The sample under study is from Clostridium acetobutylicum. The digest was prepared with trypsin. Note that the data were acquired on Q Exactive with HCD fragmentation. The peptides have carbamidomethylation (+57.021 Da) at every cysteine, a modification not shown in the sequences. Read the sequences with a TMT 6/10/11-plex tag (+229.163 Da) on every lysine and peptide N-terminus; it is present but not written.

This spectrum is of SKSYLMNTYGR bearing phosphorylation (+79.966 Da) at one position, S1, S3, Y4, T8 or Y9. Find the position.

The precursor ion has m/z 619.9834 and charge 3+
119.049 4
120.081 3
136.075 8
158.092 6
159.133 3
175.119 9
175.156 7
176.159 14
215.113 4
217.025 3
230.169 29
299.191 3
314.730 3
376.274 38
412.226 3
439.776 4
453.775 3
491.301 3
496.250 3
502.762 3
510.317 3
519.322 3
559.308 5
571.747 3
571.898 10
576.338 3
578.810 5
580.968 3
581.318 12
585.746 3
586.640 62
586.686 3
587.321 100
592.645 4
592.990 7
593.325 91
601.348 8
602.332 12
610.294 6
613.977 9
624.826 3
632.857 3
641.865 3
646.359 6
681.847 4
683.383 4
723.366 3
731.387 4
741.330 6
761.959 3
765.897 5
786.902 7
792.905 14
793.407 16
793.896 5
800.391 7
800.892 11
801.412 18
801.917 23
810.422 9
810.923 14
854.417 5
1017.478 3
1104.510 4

The modification is on S1: S(ph)KSYLMNTYGR. Modification at S1 explains y10++ at 731.387 and y9 at 1104.510; modification at S3 does not. The ions y10++ at 731.387, y8 at 1017.478 and y9 at 1104.510 fit S1 and not Y4. Modification at S1 explains y5 at 610.294, y6 at 741.330 and y7 at 854.417; modification at T8 does not.

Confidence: 0.98
Peak assignments: 136.08 is imm(Y); 158.09 is y1-NH3; 175.12 is y1; 215.11 is y2-NH3; 230.17 is cleaved tag; 412.23 is b3-H2O++; 453.78 is b4-H3PO4++; 496.25 is y4; 502.76 is b4++; 510.32 is b5-H3PO4++; 559.31 is b5++; 587.32 is p-H3PO4+++; 610.29 is y5; 613.98 is p-H2O+++; 624.83 is b6++; 632.86 is b7-H3PO4++; 681.85 is b7++; 683.38 is b8-H3PO4++; 723.37 is b8-H2O++; 731.39 is y10++; 741.33 is y6; 854.42 is y7; 1017.48 is y8; 1104.51 is y9